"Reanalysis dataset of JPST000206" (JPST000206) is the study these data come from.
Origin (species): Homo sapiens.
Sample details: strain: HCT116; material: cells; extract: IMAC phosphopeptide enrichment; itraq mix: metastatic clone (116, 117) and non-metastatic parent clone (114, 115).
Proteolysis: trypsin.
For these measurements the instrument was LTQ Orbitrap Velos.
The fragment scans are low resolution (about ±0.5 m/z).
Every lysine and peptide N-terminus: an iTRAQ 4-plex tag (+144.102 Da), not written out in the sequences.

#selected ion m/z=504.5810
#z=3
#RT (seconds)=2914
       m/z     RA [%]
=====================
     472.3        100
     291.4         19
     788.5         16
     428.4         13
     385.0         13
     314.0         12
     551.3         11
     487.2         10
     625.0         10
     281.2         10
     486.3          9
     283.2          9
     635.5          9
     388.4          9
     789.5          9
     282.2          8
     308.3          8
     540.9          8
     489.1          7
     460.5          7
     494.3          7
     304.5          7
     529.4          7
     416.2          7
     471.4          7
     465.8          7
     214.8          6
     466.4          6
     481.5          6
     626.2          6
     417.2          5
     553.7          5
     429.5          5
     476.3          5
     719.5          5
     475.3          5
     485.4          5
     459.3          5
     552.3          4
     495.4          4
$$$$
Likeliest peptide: YWGPAS[+79.9663]PTHK
Assignment confidence: 0.99
PTMs: phosphorylation on S6 | Calculated monoisotopic mass: 1510.7214 Da | Share of listed intensity explained: 59% | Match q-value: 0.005 | Species: Homo sapiens
Peak assignments: 291.4 is y1 +K; 428.4 is y2 +H; 214.8 is y2++; 529.4 is y3 +T; 314.0 is y4++ +P; 481.5 is y7++ +PAS[+79.9663]; 308.3 is b1 +Y; 494.3 is b2 +W; 551.3 is b3 +G; 719.5 is b5 +PA; 388.4 is y5-H2O++; 476.3 is b2-H2O; 788.5 is b6-H3PO4; 472.3 is prec-H3PO4+++; 429.5 is y2 13C; 552.3 is b3 13C; 789.5 is b6-H3PO4 13C